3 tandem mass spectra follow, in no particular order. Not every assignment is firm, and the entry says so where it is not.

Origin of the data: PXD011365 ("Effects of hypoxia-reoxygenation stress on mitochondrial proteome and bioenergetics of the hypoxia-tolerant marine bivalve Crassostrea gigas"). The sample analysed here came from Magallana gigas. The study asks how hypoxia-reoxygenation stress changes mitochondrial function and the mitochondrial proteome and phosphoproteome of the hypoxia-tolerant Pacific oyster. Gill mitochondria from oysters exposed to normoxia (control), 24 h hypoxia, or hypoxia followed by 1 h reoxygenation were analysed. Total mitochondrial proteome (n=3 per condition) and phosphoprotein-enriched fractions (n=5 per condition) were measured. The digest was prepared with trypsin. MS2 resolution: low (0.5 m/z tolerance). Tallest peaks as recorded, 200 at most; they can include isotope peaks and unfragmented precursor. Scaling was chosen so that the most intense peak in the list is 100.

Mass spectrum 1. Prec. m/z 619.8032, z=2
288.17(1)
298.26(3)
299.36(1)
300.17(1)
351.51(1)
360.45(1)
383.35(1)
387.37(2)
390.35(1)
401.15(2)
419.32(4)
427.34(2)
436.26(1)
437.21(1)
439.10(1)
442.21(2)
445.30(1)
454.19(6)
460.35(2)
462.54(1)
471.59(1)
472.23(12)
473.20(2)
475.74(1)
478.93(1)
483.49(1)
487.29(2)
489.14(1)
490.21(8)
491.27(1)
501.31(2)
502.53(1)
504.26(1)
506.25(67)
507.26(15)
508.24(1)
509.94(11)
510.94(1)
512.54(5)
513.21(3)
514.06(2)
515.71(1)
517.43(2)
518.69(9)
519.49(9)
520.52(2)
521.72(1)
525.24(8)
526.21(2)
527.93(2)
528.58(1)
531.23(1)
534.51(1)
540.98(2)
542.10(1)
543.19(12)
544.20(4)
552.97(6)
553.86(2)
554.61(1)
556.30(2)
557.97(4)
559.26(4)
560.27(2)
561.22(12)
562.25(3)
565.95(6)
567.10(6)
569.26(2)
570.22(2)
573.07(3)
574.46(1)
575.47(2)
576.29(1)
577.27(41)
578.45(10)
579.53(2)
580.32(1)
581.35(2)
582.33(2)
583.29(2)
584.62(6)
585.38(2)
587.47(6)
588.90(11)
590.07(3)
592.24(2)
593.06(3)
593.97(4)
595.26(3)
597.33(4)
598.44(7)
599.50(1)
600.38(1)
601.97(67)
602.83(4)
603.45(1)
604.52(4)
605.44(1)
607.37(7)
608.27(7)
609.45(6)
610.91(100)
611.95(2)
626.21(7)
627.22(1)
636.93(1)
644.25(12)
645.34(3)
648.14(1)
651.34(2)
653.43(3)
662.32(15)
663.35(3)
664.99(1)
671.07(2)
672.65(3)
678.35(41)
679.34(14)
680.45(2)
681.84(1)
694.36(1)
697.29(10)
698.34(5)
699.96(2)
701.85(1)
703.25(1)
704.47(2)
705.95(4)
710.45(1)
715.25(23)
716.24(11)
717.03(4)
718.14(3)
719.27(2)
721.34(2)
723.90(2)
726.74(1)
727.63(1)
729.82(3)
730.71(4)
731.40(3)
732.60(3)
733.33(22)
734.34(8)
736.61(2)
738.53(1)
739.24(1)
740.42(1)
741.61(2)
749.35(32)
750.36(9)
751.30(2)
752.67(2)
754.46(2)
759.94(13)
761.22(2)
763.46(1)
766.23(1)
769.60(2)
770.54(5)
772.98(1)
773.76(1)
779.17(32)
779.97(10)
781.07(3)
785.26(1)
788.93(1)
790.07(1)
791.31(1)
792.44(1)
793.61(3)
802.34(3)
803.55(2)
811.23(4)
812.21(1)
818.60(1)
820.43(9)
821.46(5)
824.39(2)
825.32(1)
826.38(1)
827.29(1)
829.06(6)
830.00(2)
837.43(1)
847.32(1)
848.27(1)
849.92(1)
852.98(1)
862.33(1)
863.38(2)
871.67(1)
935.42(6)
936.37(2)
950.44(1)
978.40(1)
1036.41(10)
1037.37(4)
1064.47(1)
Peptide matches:
* TTTDAATAPFSR 99%
Molecular formula: C52H83N15O20
Identified fragments:
mz,ion
506.25,y4
577.27,y5
678.35,y6
749.35,y7
820.43,y8
935.42,y9
1036.41,y10
518.69,y10^2+
490.21,b5
561.22,b6
662.32,b7
733.33,b8
559.26,y5-H2O
731.40,y7-H2O
509.94,y10-H2O^2+
472.23,b5-H2O
543.19,b6-H2O
644.25,b7-H2O
715.25,b8-H2O
610.91,p-H2O^2+
473.20,b5-H2O isotope
491.27,b5 isotope
507.26,y4 isotope
544.20,b6-H2O isotope
562.25,b6 isotope
578.45,y5 isotope
645.34,b7-H2O isotope
663.35,b7 isotope
679.34,y6 isotope
716.24,b8-H2O isotope
734.34,b8 isotope
750.36,y7 isotope
821.46,y8 isotope
936.37,y9 isotope
1037.37,y10 isotope

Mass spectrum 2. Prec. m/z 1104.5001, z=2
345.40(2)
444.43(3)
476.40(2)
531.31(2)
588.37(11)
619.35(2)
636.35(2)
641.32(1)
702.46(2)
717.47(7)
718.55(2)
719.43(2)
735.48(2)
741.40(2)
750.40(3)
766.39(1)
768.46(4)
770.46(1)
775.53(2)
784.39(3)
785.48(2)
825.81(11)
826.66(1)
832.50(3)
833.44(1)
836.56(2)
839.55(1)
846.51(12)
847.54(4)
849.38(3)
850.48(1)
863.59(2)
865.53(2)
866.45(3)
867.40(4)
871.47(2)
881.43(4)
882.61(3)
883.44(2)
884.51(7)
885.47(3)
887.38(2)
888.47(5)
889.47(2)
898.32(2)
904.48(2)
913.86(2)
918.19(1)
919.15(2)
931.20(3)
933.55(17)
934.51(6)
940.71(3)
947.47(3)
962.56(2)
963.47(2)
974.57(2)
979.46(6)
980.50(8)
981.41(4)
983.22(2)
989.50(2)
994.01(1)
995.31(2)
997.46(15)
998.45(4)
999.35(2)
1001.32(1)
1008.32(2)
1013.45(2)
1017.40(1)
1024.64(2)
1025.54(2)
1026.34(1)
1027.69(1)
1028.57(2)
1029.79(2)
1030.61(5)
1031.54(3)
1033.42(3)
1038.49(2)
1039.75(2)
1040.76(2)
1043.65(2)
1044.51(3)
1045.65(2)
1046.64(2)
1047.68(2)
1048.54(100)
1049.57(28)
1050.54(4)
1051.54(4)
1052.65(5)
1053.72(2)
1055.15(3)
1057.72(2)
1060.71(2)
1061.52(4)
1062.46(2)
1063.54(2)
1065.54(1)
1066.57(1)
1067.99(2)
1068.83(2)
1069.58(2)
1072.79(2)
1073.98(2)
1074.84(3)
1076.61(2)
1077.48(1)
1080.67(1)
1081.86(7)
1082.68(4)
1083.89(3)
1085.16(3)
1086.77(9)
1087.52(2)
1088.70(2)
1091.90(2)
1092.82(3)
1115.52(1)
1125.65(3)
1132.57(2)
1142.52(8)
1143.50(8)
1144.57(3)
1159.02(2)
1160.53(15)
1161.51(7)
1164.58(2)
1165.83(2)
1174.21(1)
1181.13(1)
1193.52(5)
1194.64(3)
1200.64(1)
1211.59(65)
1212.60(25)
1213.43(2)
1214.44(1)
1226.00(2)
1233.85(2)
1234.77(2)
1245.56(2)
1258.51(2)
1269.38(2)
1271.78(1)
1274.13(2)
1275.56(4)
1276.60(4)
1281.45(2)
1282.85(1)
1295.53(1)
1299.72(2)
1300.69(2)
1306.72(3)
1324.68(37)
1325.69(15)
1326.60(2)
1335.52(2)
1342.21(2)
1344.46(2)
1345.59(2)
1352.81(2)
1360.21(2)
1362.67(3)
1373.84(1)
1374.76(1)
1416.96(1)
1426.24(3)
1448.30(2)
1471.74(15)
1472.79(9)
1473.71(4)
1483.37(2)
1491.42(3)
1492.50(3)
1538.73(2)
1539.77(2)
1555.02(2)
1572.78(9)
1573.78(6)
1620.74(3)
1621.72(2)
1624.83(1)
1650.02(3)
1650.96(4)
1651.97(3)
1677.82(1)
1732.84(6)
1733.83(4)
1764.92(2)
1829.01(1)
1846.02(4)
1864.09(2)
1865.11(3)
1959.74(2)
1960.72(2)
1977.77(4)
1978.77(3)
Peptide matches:
* VNDFC[Carbamidomethyl]TFLYN[Deamidated]SEEGSVLGR 99%
Molecular formula: C96H142N24O34S
Identified fragments:
mz,ion
345.40,y3
444.43,y4
531.31,y5
588.37,y6
717.47,y7
846.51,y8
933.55,y9
1048.54,y10
1211.59,y11
1324.68,y12
1471.74,y13
1572.78,y14
1732.84,y15
884.51,b7
997.46,b8
1160.53,b9
1275.56,b10
1362.67,b11
1620.74,b13
1030.61,y10-H2O
1193.52,y11-H2O
1306.72,y12-H2O
866.45,b7-H2O
867.40,b7-NH3
979.46,b8-H2O
980.50,b8-NH3
1142.52,b9-H2O
718.55,y7 isotope
847.54,y8 isotope
885.47,b7 isotope
934.51,y9 isotope
981.41,b8-NH3 isotope
998.45,b8 isotope
1049.57,y10 isotope
1161.51,b9 isotope
1212.60,y11 isotope
1276.60,b10 isotope
1325.69,y12 isotope
1472.79,y13 isotope
1573.78,y14 isotope
1621.72,b13 isotope
1733.83,y15 isotope

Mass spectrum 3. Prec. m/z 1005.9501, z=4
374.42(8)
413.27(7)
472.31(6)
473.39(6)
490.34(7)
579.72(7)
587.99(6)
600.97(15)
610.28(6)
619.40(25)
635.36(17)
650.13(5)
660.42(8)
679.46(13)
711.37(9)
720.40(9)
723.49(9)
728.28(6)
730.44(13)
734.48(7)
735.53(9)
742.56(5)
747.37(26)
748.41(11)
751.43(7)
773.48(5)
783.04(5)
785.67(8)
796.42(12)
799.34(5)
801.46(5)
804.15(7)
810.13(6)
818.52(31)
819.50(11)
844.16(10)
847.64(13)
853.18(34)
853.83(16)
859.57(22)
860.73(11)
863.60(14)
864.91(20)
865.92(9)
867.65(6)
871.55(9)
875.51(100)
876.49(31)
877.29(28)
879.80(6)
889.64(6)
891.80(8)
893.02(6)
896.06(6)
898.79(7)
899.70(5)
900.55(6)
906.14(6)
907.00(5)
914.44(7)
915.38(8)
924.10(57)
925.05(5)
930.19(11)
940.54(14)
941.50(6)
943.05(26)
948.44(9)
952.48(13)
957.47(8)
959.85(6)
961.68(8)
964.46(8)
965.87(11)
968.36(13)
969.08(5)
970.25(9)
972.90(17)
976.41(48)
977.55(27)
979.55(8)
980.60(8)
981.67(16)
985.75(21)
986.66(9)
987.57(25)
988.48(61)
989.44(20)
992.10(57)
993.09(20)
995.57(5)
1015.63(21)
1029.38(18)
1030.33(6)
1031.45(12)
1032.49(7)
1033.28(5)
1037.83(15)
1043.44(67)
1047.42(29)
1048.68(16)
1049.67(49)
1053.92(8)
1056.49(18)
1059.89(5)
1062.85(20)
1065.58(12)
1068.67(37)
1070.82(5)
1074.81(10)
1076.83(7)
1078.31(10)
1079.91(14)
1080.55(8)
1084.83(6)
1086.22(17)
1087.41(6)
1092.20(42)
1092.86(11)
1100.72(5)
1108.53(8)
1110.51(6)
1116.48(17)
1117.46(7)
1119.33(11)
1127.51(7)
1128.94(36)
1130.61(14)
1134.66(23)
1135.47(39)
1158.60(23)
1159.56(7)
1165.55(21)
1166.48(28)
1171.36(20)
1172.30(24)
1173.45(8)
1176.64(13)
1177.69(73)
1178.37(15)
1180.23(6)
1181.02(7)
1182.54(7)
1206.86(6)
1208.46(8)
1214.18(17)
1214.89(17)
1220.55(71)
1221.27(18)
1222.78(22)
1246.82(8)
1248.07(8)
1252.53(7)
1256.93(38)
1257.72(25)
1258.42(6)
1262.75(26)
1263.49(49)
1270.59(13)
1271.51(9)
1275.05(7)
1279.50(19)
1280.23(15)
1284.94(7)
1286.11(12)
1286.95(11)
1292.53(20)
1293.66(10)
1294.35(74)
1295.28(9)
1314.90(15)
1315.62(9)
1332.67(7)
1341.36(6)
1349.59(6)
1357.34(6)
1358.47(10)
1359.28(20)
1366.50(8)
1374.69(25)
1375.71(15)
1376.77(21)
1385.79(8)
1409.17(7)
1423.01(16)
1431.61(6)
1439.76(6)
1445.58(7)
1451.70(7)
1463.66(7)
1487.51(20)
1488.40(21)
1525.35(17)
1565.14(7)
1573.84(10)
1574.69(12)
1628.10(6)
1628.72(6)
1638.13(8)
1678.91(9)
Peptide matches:
* DEGKNENLEESKQSEEPADEANIASEEATGAQEQQSK as its M+1 isotope 65%
* DEGKNENLEESKQSEEPADEAN[Deamidated]IASEEATGAQEQQSK 15%
* DEGKN[Deamidated]ENLEESKQSEEPADEANIASEEATGAQEQQSK 5%
* DEGKNEN[Deamidated]LEESKQSEEPADEANIASEEATGAQEQQSK 5%
A deamidated peptide is hard to tell from a heavier isotope of the unmodified one.
Identified fragments (best match):
mz,ion
490.34,y4
619.40,y5
747.37,y6
818.52,y7
875.51,y8
976.41,y9
1047.42,y10
1176.64,y11
1463.66,y14
1431.61,y27^2+
900.55,b8
1029.38,b9
859.57,b15^2+
924.10,b16^2+
1065.58,b19^2+
1165.55,b21^2+
1222.78,b22^2+
853.18,b23^3+
1092.20,b31^3+
1177.69,b33^3+
1220.55,b34^3+
1158.60,b10 or y11-H2O
748.41,y6 isotope
819.50,y7 isotope
876.49,y8 isotope
977.55,y9 isotope
1030.33,b9 isotope